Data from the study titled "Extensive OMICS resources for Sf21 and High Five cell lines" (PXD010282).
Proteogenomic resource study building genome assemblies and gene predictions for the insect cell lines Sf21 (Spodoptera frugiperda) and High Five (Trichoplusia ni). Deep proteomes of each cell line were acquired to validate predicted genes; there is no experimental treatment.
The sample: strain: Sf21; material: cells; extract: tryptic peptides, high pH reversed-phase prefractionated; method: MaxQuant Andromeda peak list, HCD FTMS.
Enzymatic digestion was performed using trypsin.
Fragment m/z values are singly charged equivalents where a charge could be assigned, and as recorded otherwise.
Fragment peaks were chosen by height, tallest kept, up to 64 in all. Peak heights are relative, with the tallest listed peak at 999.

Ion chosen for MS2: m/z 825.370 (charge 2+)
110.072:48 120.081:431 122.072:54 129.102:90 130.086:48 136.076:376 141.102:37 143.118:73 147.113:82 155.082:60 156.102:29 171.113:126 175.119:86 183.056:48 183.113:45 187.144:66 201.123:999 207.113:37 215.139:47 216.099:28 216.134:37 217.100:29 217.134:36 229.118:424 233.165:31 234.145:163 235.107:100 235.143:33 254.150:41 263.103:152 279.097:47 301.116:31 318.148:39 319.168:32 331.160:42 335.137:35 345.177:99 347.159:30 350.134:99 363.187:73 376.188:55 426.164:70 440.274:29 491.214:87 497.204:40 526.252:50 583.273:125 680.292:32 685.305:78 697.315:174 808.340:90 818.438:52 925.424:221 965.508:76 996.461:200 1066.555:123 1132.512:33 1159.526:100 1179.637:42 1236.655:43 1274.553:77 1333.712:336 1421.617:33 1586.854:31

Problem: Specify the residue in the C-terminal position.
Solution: Lysine, symbol K.

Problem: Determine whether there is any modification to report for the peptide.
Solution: None to report.

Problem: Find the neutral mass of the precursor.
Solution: By the relation M = (m/z − 1.00728) × 2, M is 1648.725 Da.

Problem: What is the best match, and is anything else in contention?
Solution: DIFDYAVENGYESK
Match confidence: 99%

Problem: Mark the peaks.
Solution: 120.08 immonium F | 129.10 y1-H2O | 130.09 y1-NH3 | 136.08 immonium Y | 143.12 AV-CO internal | 147.11 y1 | 171.11 AV internal | 201.12 a2 | 207.11 YA-CO internal | 216.13 y2-H2O | 229.12 b2 | 234.15 y2 | 235.11 YA internal | 263.10 FD internal | 279.10 DY internal | 301.12 ENG internal | 335.14 NGY internal | 345.18 y3-H2O | 350.13 DYA internal | 363.19 y3 | 376.19 b3 | 426.16 FDY internal | 491.21 b4 | 497.20 FDYA internal | 526.25 y4 | 583.27 y5 | 680.29 y6-NH3 | 697.32 y6 | 808.34 y7-H2O | 925.42 y8 | 996.46 y9 | 1159.53 y10 | 1274.55 y11 | 1421.62 y12

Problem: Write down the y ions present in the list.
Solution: y1, y2, y3, y4, y5, y6, y8, y9, y10, y11 and y12.

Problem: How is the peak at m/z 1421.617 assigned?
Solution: The ion observed at m/z 1421.617 is y12. It represents the last 12 residues (FDYAVENGYESK), charge 1+.

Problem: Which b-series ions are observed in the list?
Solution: b2, b3 and b4.

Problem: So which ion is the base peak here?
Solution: The peak at m/z 201.123 comes from a2, that is, the first 2 residues (DI), charge 1+, minus CO.